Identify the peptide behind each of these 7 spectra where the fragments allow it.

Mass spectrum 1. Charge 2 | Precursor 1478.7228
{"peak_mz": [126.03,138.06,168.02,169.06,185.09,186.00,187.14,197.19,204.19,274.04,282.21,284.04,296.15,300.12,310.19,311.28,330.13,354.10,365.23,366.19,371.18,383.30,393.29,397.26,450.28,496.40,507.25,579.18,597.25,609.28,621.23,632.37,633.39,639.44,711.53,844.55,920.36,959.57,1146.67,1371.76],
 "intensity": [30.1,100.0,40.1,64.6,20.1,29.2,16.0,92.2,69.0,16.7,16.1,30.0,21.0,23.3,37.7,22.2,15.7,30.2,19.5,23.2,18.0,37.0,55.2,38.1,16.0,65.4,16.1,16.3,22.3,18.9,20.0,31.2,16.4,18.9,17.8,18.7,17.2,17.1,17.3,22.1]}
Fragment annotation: none made
Candidate sequences: unidentified

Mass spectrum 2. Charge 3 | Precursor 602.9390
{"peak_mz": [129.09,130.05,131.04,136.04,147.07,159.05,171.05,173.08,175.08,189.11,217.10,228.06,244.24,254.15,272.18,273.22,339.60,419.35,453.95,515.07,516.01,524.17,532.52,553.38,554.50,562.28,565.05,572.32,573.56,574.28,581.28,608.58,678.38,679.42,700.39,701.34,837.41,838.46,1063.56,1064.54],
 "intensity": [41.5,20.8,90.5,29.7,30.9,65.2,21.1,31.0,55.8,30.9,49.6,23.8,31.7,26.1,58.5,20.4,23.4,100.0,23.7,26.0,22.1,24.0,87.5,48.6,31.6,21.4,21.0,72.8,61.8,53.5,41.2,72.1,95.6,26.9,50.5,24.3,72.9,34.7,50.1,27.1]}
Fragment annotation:
y1 +R 175.08
y6 572.32
y7 +Q 700.39
y8 +H 837.41
y8^2+ 419.35
y10 +PE 1063.56
y10^2+ 532.52
b2 +SA 159.05
b3-H2O 228.06
a2 131.04
y16^3+ or y11-H3PO4^2+ 574.28
y7 13C 701.34
y8 13C 838.46
y10 13C 1064.54
Candidate sequences: {"SASETST[Phospho]PEHQGGGLLR": 0.65, "SASET[Phospho]STPEHQGGGLLR": 0.15, "SASETS[Phospho]TPEHQGGGLLR": 0.15}
Protein match: Fibronectin type III domain-containing protein 5 (Fndc5, Q8K4Z2) | Residues: 221-237

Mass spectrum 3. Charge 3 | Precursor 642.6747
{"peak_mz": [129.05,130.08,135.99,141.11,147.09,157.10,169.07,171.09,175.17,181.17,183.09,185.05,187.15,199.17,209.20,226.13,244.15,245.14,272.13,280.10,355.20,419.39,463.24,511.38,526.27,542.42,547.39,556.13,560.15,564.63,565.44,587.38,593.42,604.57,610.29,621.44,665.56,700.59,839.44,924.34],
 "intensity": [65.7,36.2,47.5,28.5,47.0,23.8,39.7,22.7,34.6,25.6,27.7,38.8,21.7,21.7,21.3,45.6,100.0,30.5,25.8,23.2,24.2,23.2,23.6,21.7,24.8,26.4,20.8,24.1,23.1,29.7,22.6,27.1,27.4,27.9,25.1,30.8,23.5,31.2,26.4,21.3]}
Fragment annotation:
y1 +K 147.09
y2 +P 244.15
y3^2+ +E 187.15
y5 +LT 587.38
y7^2+ +HL 419.39
y8^2+ +S 463.24
y9^2+ +P 511.38
b2 +KP 226.13
b5 +AQT 526.27
y1-H2O 129.05
y3-H2O 355.20
b2-NH3 209.20
b12-H3PO4^2+ or b6-H2O 621.44
y6 or y12^2+ 700.59
parent-H3PO4^3+ 610.29
Candidate sequences: {"KPAQTLVS[Phospho]PSHLLTEPK": 0.85, "KPAQT[Phospho]LVSPSHLLTEPK": 0.10}
Formula: C83H141N22O28P | Protein match: Coiled-coil and C2 domain-containing protein 1B (Cc2d1b, Q8BRN9) | Residues: 495-511

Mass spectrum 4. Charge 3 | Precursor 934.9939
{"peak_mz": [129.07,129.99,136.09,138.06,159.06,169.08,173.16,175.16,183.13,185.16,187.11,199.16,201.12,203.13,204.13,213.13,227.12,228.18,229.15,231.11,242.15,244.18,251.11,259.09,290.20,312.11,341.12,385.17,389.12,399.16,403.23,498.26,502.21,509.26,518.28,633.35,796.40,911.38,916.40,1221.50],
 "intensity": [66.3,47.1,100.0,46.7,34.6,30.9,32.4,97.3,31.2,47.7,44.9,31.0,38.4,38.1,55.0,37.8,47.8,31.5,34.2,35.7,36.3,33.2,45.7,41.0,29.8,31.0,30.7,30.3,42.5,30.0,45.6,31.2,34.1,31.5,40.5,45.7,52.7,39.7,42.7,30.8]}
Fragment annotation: none made
Candidate sequences: no peptide assigned

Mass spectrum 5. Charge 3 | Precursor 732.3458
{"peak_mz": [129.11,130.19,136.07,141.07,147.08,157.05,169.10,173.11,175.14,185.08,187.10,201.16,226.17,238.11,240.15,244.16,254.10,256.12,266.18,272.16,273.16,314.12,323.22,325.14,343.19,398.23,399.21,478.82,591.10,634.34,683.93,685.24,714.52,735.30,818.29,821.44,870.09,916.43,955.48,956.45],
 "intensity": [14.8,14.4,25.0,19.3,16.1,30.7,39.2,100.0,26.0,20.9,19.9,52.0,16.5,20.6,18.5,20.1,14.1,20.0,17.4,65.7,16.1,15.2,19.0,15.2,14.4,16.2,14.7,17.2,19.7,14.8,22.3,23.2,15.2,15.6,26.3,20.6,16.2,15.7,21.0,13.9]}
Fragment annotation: none made
Candidate sequences: none found

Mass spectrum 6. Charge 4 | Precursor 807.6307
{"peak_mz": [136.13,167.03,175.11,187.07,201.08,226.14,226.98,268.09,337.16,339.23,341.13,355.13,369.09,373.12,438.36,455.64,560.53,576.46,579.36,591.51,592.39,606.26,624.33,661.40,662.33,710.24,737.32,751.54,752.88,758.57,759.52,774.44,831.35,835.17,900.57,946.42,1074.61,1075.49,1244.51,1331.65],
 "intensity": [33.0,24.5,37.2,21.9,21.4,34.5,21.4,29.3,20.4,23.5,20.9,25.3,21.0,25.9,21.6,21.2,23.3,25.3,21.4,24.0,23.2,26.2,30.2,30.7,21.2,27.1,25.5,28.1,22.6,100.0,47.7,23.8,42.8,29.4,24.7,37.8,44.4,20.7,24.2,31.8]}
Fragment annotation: none made
Candidate sequences: no confident match

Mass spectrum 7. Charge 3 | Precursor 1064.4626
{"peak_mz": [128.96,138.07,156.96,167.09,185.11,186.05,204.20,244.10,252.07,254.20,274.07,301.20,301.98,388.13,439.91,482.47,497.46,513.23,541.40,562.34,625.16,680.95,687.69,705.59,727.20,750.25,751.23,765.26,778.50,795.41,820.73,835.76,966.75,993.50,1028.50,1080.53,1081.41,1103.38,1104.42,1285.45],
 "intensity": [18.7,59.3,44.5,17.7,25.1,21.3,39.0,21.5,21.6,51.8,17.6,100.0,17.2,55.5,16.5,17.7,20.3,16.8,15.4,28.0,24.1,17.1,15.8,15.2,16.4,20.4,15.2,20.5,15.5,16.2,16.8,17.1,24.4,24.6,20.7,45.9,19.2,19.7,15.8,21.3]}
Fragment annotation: none made
Candidate sequences: no peptide assigned

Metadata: Sampled organism(s): Mus musculus. The instrument used was Orbitrap Fusion Lumos. Expect fragment mass errors of up to 0.5 m/z.